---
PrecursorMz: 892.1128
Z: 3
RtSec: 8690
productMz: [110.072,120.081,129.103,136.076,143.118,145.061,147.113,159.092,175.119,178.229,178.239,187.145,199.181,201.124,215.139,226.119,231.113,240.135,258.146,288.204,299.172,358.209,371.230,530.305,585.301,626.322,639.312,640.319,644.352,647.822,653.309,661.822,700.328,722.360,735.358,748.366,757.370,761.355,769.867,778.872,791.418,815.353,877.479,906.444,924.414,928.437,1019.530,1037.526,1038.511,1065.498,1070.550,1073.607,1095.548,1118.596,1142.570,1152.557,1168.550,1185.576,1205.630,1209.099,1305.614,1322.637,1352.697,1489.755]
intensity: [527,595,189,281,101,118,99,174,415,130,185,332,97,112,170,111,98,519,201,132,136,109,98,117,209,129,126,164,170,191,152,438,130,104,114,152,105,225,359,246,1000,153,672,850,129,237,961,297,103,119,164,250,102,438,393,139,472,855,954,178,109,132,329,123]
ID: [Carbamyl]-TILDDLRAEDHFSVIDFNQNIR
Match confidence: good
Theoretical neutral mass: 2673.3147 Da
Precursor error: +0.7 ppm
Intensity explained: 65%
Bond coverage: 16 of 21
Protein: Inter-alpha-trypsin inhibitor heavy chain H2 (ITIH2, P19823)
Organism: Homo sapiens
Order not shown by the fragments: L6-E9, Q19-N20
Annotation: immonium H (110.072); immonium F (120.081); b(1)+ (145.061); y(1)+ (175.119); b(2)-H2O+ (240.135); b(2)+ (258.146); y(2)+ (288.204); b(3)+ (371.230); y(4)+ (530.305); y(5)+ (644.352); b(11)-NH3++ (653.309); b(11)++ (661.822); b(12)++ (735.358); b(13)-H2O++ (769.867); b(13)++ (778.872); y(6)+ (791.418); y(7)+ (906.444); y(8)+ (1019.530); y(17)++ (1037.526); b(9)+ (1070.550); y(9)+ (1118.596); y(19)++ (1152.557); b(10)-NH3+ (1168.550); b(10)+ (1185.576); y(10)+ (1205.630); y(20)++ (1209.099); b(11)-NH3+ (1305.614); b(11)+ (1322.637); y(11)+ (1352.697); y(12)+ (1489.755)

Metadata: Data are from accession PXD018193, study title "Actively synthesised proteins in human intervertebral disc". Taxon: Homo sapiens. Conditions of this sample: material: nucleus pulposus; treatment: ex vivo explant culture with heavy arginine and lysine in hypoxia (1% oxygen); time: 7 days; medium: arginine- and lysine-free alpha-MEM with 10% dialysed FBS, Arg6 and Lys4. The peptides result from digestion with trypsin. Precursors were fragmented using HCD; instrument: Orbitrap Fusion Lumos.